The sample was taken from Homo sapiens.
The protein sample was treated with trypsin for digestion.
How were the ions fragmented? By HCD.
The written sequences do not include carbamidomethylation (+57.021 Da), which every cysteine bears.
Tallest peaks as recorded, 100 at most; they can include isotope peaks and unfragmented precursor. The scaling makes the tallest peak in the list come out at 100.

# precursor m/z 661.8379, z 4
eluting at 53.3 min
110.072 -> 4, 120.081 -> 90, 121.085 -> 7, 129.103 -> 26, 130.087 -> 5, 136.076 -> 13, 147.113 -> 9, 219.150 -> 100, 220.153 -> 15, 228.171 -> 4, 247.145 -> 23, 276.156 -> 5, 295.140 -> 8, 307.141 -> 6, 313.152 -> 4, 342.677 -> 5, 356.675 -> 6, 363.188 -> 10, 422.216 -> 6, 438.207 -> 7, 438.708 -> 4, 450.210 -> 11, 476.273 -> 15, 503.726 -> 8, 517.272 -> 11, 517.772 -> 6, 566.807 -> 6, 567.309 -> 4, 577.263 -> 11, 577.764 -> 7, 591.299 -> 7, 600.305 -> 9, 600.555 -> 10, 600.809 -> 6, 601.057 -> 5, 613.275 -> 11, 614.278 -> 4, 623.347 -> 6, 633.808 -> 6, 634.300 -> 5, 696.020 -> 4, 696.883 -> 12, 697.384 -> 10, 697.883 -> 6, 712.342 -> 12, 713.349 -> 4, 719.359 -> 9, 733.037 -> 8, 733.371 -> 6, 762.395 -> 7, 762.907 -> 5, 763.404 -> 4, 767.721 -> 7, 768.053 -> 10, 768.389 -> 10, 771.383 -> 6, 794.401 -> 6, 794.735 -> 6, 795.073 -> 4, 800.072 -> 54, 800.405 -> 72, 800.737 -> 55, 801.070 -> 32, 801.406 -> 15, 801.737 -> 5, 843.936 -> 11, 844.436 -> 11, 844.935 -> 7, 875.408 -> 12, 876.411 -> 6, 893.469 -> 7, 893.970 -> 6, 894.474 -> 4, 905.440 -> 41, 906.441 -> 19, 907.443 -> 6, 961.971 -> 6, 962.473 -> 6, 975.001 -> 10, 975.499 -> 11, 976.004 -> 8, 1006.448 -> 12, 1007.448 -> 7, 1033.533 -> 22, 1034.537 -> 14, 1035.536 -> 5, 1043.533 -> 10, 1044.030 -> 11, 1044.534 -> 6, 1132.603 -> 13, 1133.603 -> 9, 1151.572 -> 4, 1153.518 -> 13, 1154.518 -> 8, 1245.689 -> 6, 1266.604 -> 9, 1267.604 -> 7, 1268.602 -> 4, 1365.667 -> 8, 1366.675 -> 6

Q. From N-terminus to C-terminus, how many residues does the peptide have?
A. It contains 21 residues.

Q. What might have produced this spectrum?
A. FVPSQHYVYMFLVKWQDLSEK
Certainty: 99%

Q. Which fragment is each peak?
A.
110.072  Imm-H
120.081  Imm-F
121.085  Imm-F iso1
129.103  y1-H2O
130.087  y1-NH3
136.076  Imm-Y
147.113  y1
219.150  a2
220.153  a2 iso1
228.171  VK internal
247.145  b2
276.156  y2
295.140  PSQ-H2O internal
313.152  PSQ internal
363.188  y3
450.210  PSQH internal
476.273  y4
517.272  y8^2
517.772  y8^2 iso1
566.807  y9^2
567.309  y9^2 iso1
591.299  y5
600.305  y19^4
600.555  y19^4 iso1
600.809  y19^4 iso2
601.057  y19^4 iso3
613.275  PSQHY internal
614.278  PSQHY internal iso1
623.347  y10^2
696.020  y16^3
696.883  y11^2
697.384  y11^2 iso1
697.883  y11^2 iso2
712.342  PSQHYV internal
713.349  PSQHYV internal iso1
719.359  y6
762.395  y12^2
767.721  y18^3
768.053  y18^3 iso1
768.389  y18^3 iso2
800.072  y19^3
800.405  y19^3 iso1
800.737  y19^3 iso2
801.070  y19^3 iso3
843.936  y13^2
844.436  y13^2 iso1
844.935  y13^2 iso2
893.469  y14^2
893.970  y14^2 iso1
894.474  y14^2 iso2
905.440  y7
906.441  y7 iso1
907.443  y7 iso2
975.001  y15^2
975.499  y15^2 iso1
976.004  y15^2 iso2
1033.533  y8
1034.537  y8 iso1
1035.536  y8 iso2
1043.533  y16^2
1044.030  y16^2 iso1
1044.534  y16^2 iso2
1132.603  y9
1133.603  y9 iso1
1245.689  y10